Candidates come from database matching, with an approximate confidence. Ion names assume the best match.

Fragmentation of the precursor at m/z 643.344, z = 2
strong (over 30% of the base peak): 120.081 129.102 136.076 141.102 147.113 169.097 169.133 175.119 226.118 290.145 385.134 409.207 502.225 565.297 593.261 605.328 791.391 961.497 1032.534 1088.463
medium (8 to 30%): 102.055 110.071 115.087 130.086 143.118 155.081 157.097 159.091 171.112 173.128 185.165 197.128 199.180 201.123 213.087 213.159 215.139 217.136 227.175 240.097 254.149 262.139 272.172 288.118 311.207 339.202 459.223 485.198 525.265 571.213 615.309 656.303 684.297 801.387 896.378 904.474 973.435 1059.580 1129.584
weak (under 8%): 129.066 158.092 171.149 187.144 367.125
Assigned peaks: y1 +K 147.113, y2 +D 262.139, y3 +F 409.207, y5 +PV 605.328, y7 +GE 791.391, y8 +L 904.474, y9 +G 961.497, y10 +A 1032.534, y11 +P 1129.584, y11(2+) 565.297, b2 +GV 157.097, b3 +P 254.149, y1-NH3 130.086, a2 129.102, internal-PAG 226.118, internal-PAGL 339.202, internal-PVFD 459.223, internal-PAGLGE 525.265, immonium E 102.055, immonium F 120.081
Candidate peptides:
1) GVPAGLGEPVFDK: firm
PTMs: none
Monoisotopic mass: 1284.6714 Da
Matched intensity: 40%
Bond coverage: 9 of 12
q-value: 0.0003
Source protein: Chorismate synthase (aroC, A3DDD8)
Residues: 236-248
Organism: Acetivibrio thermocellus

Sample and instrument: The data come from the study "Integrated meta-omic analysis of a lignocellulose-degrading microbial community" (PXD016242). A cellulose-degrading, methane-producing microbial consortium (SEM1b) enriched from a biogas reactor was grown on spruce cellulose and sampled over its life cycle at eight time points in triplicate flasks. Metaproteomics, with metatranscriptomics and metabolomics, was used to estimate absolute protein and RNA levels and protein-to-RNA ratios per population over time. Recorded for this sample: organism: SEM1b microbial consortium (Ruminiclostridium thermocellum, Coprothermobacter proteolyticus, Methanothermobacter thermautotrophicus and others); material: cells from culture; medium: spruce cellulose medium; time: 18 h. Digestion: trypsin. The spectra come from Q Exactive, and fragmentation was by HCD.